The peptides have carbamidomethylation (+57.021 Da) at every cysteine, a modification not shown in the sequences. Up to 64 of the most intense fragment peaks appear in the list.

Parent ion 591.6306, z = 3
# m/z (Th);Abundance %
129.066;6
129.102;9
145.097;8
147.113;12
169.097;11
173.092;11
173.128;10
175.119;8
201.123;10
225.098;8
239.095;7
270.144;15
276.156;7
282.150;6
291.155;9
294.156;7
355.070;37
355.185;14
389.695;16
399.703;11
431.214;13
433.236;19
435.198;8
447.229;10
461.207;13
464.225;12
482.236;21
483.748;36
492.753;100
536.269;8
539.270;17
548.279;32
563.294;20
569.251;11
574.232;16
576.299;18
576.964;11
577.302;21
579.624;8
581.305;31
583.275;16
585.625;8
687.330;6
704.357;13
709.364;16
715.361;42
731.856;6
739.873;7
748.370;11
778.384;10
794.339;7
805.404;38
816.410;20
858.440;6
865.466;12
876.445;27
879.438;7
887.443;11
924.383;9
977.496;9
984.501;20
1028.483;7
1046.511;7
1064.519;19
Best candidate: HSLGSVQSTATQSNVEK
Reliability: confident
Modifications: none; Molecular formula: C72H121N23O29; Calculated mass: 1771.8701 Da; Bond coverage: 11 of 16; Neutral mass: 1771.870 Da; Order not fixed by the main ion series: H1-S2, L3-S5, S13-V15
Peak labels: 805.40 y7, 581.31 b6, 876.45 y8, 482.24 b5, 563.29 b6-H2O, 1064.52 y10, 576.30 y5, 709.36 b7, 389.70 b8-H2O++, 355.19 b7++, 704.36 y6, 464.23 b5-H2O, 147.11 y1, 778.38 b8-H2O, 129.10 y1-H2O, 291.16 b6++, 977.50 y9, 585.63 prec-H2O+++, 225.10 b2, 276.16 y2, 879.44 b9-H2O, 1046.51 y10-H2O, 858.44 y8-H2O, 282.15 b6-H2O++, 687.33 y6-NH3

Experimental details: The analysed material came from Homo sapiens. Recorded for this sample: strain: U2OS; treatment: hydroxyurea; time: 2 h; extract: His10-SUMO-2 conjugate purification (denaturing). The digestion used trypsin. Fragmentation | HCD.